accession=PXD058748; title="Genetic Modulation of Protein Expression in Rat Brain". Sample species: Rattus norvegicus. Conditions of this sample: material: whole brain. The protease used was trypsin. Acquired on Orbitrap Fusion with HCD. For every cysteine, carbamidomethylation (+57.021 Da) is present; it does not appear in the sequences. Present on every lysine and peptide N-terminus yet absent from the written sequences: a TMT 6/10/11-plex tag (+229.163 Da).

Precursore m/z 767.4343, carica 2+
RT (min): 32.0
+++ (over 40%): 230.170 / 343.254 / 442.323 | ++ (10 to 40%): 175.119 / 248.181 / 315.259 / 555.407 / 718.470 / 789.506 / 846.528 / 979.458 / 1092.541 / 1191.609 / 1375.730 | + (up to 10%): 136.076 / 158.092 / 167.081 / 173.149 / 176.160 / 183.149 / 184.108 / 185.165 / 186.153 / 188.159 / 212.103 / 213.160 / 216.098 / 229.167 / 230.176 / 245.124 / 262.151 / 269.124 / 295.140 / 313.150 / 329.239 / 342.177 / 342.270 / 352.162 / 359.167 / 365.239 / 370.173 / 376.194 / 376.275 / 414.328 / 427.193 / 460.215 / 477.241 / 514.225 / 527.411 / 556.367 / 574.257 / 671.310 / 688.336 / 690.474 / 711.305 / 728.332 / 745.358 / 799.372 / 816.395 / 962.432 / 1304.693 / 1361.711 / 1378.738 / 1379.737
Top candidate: LVIYAGPNTNSR
Estimated confidence: 0.99
Theoretical neutral mass: 1532.8514 Da | Precursor error: +1.7 ppm | Intensity explained: 84% | Bonds covered: 10 of 11 | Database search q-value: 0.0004 | Neutral mass: 1532.854 Da | Order not fixed by the main ion series: P7-N8
Matched peaks: 175.119: y1; 262.151: y2; 376.194: y3; 477.241: y4; 688.336: y6; 745.358: y7; 816.395: y8; 979.458: y9; 1092.541: y10; 1191.609: y11; 343.254: b1; 442.323: b2; 555.407: b3; 718.470: b4; 789.506: b5; 846.528: b6; 158.092: y1-NH3; 245.124: y2-NH3; 359.167: y3-NH3; 460.215: y4-NH3; 574.257: y5-NH3; 671.310: y6-NH3; 728.332: y7-NH3; 799.372: y8-NH3; 962.432: y9-NH3; 315.259: a1; 414.328: a2; 527.411: a3; 690.474: a4; 184.108: internal PN-CO; 185.165: internal VI-CO; 212.103: internal PN; 213.160: internal VI; 216.098: internal NT; 269.124: internal GPN; 295.140: internal PNT-H2O; 313.150: internal PNT; 370.173: internal GPNT; 427.193: internal PNTN; 514.225: internal PNTNS; 136.076: imm(Y); 230.170: cleaved tag